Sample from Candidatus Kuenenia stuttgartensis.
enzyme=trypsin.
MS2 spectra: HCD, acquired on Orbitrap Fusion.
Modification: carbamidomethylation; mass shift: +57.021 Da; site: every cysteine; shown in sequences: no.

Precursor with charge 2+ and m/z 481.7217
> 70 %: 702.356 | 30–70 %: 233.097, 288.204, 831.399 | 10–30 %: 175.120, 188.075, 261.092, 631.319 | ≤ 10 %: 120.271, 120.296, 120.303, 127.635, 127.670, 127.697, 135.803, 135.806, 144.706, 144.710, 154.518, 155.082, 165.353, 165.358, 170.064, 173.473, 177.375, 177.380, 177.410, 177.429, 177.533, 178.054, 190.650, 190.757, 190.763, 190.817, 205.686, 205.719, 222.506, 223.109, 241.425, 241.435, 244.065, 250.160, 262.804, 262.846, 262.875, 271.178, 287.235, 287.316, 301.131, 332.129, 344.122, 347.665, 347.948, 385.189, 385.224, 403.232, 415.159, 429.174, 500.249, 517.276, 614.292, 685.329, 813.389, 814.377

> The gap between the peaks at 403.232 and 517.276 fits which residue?
A gap of 114.044 fits asparagine (N), residue mass 114.043.

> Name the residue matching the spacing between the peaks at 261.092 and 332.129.
Subtraction gives 71.037, which matches the residue mass of alanine (A) (71.037).

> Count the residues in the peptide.
Number of residues: 8.

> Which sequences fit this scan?
MEANNDIR
ID confidence: confident

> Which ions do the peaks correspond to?
y1 at 175.120, a2 at 233.097, b2 at 261.092, y2-NH3 at 271.178, y2 at 288.204, b3 at 332.129, NND internal at 344.122, y3-H2O at 385.224, y3 at 403.232, ANND internal at 415.159, EANN internal at 429.174, y4-NH3 at 500.249, y4 at 517.276, y5-NH3 at 614.292, y5 at 631.319, y6-NH3 at 685.329, y6 at 702.356, y7-H2O at 813.389, y7-NH3 at 814.377, y7 at 831.399

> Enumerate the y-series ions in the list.
y1, y2, y3, y4, y5, y6 and y7.